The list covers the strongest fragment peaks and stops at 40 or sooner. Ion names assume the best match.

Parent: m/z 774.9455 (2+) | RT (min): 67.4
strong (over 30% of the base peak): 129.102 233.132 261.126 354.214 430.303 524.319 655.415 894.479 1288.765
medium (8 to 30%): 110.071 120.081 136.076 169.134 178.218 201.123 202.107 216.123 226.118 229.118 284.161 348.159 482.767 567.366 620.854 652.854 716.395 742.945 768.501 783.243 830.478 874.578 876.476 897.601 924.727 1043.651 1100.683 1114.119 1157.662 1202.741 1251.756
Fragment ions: 430.303 y4, 655.415 y6, 768.501 y7, 1043.651 y9, 1100.683 y10, 1288.765 y12, 261.126 b2, 348.159 b3, 894.479 b8, 652.854 b12²⁺, 284.161 b3-CH4SO, 830.478 b8-CH4SO, 233.132 a2, 742.945 parent-CH4SO²⁺, 201.123 int(LS), 226.118 int(PQ), 354.214 int(PQK), 524.319 int(PQKGI), 120.081 imm. F
Sequence: M(ox)LSTGFKIPQKGIL
How sure: very high
Also possible: none in contention
Modifications: oxidation on M1
Monoisotopic mass: 1547.8745 Da
Precursor mass error: +1.2 ppm
Explained intensity: 64%
Bonds covered: 8 of 13
Source protein: Carbamoyl-phosphate synthase [ammonia], mitochondrial (CPS1, P31327)
Precursor neutral mass: 1547.876 Da
Order taken from the database: M1-L2, F6-K7, P9-Q10, K11-G12

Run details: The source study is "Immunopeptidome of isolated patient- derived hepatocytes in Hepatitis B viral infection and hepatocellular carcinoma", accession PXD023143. Sample from Homo sapiens. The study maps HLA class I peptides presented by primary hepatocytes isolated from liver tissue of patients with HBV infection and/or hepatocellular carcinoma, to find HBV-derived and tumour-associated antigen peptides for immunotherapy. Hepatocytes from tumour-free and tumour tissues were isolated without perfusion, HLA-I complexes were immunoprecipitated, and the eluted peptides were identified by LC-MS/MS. The sample: extract: HLA-I bound peptides (immunoprecipitation). The peptides were measured without protease digestion. Acquisition details: instrument Orbitrap Fusion Lumos, fragmentation HCD.